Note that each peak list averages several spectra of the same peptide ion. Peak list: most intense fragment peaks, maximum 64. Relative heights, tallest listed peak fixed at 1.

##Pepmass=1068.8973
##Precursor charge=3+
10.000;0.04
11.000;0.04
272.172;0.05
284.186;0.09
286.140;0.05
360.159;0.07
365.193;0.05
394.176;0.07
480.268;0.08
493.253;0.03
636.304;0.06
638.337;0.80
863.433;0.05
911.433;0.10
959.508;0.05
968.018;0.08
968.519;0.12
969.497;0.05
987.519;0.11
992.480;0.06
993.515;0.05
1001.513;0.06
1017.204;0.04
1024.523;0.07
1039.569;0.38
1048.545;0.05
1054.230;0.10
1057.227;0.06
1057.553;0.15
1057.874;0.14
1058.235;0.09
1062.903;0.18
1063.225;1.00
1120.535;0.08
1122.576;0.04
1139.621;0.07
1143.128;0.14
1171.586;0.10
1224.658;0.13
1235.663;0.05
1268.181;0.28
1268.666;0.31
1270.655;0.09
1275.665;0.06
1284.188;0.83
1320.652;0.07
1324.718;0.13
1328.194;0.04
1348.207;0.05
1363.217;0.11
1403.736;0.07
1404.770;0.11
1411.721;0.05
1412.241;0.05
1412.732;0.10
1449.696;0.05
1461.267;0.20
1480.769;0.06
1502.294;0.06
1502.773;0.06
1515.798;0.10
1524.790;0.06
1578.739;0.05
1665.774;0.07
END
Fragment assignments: 365.19: b3 | 480.27: y4 | 493.25: b4 | 638.34: y6 | 911.43: y9 | 959.51: b17-NH3^2 | 968.02: b17^2 | 968.52: b17^2+i | 1001.51: y19^2 | 1024.52: y10 | 1062.90: precursor-H2O^3 | 1063.23: precursor-NH3^3 | 1122.58: y21^2 | 1171.59: y11 | 1270.66: y12 | 1275.67: b23-NH3^2 | 1284.19: b23^2 | 1348.21: y25-NH3^2 | 1363.22: b25^2 | 1412.24: y26-NH3^2 | 1412.73: y26-NH3^2+i | 1480.77: y27-NH3^2 | 1515.80: b28^2
Best match: NIHQQALRELVASGFNRVFLGTDSAPHAR
Reliability: strong, 90%
Formula: C140H222N46O41; Calculated monoisotopic mass: 3203.6701 Da; Matched intensity: 52%; Bonds covered: 11 of 28; Protein: Dihydroorotase (pyrC, P05020); Species: Escherichia coli; Residues whose order the peaks leave open: N1-H3, Q5-R8, E9-L10, V11-R17, G21-D23, S24-A25, P26-A28

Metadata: organism=Escherichia coli. Fragmentation: HCD.